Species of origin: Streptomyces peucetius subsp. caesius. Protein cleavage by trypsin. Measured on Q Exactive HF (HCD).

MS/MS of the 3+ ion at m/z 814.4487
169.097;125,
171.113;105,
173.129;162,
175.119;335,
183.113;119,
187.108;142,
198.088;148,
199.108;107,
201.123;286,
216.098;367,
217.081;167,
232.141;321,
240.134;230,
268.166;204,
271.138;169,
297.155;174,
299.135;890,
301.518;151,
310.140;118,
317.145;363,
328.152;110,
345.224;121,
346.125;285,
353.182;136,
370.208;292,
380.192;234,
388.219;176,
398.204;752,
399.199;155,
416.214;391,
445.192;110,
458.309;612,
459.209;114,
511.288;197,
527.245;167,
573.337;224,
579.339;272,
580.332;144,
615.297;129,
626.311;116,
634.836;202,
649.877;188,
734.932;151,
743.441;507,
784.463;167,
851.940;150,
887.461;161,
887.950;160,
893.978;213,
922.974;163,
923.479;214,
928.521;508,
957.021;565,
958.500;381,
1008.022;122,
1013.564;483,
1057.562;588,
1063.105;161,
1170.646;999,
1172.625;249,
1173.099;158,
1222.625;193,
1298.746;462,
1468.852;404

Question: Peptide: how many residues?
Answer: The peptide has 24 residues.

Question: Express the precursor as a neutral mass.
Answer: Result 2440.324 Da; calc: (m/z − 1.00728) × 3.

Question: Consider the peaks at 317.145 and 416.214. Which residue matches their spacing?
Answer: Observed 99.069, residue mass 99.068, matched to valine (V).

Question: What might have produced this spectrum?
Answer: TGGTVISEEVGLKLENAGLDLLGR
P(correct): 99%

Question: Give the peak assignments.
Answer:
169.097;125 unknown,
171.113;105 internal GL,
173.129;162 internal TV-CO,
175.119;335 y(1),
183.113;119 internal TV-H2O,
187.108;142 unknown,
198.088;148 b(3)-H2O,
199.108;107 unknown,
201.123;286 internal TV,
216.098;367 b(3),
217.081;167 internal SE,
232.141;321 y(2),
240.134;230 unknown,
268.166;204 unknown,
271.138;169 unknown,
297.155;174 unknown,
299.135;890 b(4)-H2O,
301.518;151 unknown,
310.140;118 unknown,
317.145;363 b(4),
328.152;110 unknown,
345.224;121 y(3),
346.125;285 internal SEE,
353.182;136 unknown,
370.208;292 unknown,
380.192;234 unknown,
388.219;176 a(5),
398.204;752 b(5)-H2O,
399.199;155 unknown,
416.214;391 b(5),
445.192;110 internal SEEV,
458.309;612 y(4),
459.209;114 internal ISEE,
511.288;197 b(6)-H2O,
527.245;167 unknown,
573.337;224 y(5),
579.339;272 unknown,
580.332;144 unknown,
615.297;129 unknown,
626.311;116 unknown,
634.836;202 unknown,
649.877;188 y(12)^2,
734.932;151 y(14)^2,
743.441;507 y(7),
784.463;167 y(15)^2,
851.940;150 unknown,
887.461;161 unknown,
887.950;160 unknown,
893.978;213 unknown,
922.974;163 unknown,
923.479;214 unknown,
928.521;508 y(9),
957.021;565 y(18)^2,
958.500;381 unknown,
1008.022;122 unknown,
1013.564;483 y(19)^2,
1057.562;588 y(10),
1063.105;161 y(20)^2,
1170.646;999 y(11),
1172.625;249 unknown,
1173.099;158 unknown,
1222.625;193 unknown,
1298.746;462 y(12),
1468.852;404 y(14)